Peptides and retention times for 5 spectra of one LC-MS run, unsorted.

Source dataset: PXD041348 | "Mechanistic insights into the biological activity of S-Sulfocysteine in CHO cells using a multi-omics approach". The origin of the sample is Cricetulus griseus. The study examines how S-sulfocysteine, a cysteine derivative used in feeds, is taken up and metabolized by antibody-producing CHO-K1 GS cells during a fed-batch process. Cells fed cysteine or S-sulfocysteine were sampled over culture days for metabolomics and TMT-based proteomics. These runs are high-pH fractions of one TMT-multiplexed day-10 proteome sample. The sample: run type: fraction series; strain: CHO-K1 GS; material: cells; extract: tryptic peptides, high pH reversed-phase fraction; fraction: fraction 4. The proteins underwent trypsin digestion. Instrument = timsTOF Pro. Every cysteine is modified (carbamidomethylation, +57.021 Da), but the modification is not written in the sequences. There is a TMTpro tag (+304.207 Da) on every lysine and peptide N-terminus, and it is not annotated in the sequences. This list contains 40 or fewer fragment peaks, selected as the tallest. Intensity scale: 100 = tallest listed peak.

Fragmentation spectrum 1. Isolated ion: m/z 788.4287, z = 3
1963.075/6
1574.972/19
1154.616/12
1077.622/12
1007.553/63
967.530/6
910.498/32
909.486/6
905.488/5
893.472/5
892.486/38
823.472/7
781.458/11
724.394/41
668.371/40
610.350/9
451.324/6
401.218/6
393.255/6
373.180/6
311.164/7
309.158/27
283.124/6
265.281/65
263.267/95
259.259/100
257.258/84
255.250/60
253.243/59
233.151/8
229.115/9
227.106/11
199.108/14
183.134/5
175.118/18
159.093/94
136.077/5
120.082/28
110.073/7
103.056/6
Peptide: FSANVSWLFPELPGLPER
Match confidence: confident, 99%
Fragment ions: 159.093 immonium W | 1007.553 y9 | 724.394 b4 | 668.371 y6 | 892.486 b6-H2O | 910.498 b6 | 120.082 immonium F | 175.118 y1 | 1154.616 y10 | 781.458 y7 | 610.350 b3 | 823.472 b5 | 401.218 y3 | 1963.075 b15 | 893.472 b6-NH3
tR = 172.0 min

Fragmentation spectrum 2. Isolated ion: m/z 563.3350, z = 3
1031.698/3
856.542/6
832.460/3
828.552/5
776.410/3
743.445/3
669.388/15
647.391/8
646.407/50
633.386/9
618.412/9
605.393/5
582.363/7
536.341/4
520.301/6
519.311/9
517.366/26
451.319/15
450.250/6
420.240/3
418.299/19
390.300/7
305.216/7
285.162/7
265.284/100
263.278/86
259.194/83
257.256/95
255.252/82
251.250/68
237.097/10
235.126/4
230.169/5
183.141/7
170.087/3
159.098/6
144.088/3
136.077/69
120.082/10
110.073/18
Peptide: LVEPLYSMK
Match confidence: confident, 99%
Fragment ions: 136.077 immonium Y | 646.407 b3 | 517.366 b2 | 418.299 b1 | 451.319 y1 | 669.388 y3 | 618.412 a3 | 390.300 a1 | 582.363 y2 | 305.216 whole tag | 856.542 b5 | 828.552 a5 | 832.460 y4
tR = 126.0 min

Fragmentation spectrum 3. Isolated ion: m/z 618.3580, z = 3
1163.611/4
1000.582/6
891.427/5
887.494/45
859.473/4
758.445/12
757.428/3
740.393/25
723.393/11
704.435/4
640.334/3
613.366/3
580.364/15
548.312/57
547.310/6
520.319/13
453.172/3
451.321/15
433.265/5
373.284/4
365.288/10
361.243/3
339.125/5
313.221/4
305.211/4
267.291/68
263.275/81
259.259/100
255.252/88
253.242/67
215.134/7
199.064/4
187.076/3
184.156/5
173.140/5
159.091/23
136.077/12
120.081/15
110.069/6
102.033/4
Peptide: GWPLELLCEK
Match confidence: probable, 95%
Fragment ions: 548.312 b2 | 887.494 b5 | 740.393 y3 | 159.091 immonium W | 580.364 y2 | 451.321 y1 | 520.319 a2 | 758.445 b4 | 1000.582 b6
tR = 155.3 min

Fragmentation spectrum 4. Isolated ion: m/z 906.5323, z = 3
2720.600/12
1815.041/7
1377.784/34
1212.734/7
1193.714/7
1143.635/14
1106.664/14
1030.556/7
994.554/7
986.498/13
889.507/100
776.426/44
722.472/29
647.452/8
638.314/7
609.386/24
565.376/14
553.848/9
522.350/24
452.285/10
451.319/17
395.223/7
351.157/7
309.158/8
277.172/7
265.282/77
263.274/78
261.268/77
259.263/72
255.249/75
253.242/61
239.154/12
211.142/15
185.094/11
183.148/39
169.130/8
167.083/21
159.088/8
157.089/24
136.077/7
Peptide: DWGLLPLLQPSSPSSLLSAK
Match confidence: confident, 99%
Fragment ions: 889.507 b5 | 776.426 b4 | 1377.784 y11 | 722.472 y4 | 522.350 y2 | 609.386 y3 | 451.319 y1 | 1106.664 y8 | 452.285 internal-PLLQ | 553.848 y8^2+ | 1193.714 y9 | 1212.734 b8
tR = 171.2 min

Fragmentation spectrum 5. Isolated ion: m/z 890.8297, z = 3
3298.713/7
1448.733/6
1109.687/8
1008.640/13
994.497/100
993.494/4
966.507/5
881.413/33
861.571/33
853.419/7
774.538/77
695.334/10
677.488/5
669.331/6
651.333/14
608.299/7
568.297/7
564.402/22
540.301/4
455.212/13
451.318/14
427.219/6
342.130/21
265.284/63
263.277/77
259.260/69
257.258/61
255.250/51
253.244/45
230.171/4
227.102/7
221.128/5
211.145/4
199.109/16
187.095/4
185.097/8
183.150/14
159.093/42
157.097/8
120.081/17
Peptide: MGDSWIPEDLLTFSPILK
Match confidence: confident, 99%
Fragment ions: 994.497 b6 | 774.538 y4 | 159.093 immonium W | 881.413 b5 | 861.571 y5 | 564.402 y2 | 342.130 internal-PED | 120.081 immonium F | 199.109 internal-PE-CO | 451.318 y1 | 183.150 internal-IP-CO | 455.212 internal-IPED | 1008.640 y6 | 695.334 b4 | 1109.687 y7 | 227.102 internal-PE | 853.419 a5 | 568.297 internal-PEDLL | 608.299 b3 | 677.488 y3 | 966.507 a6 | 211.145 internal-IP
tR = 174.2 min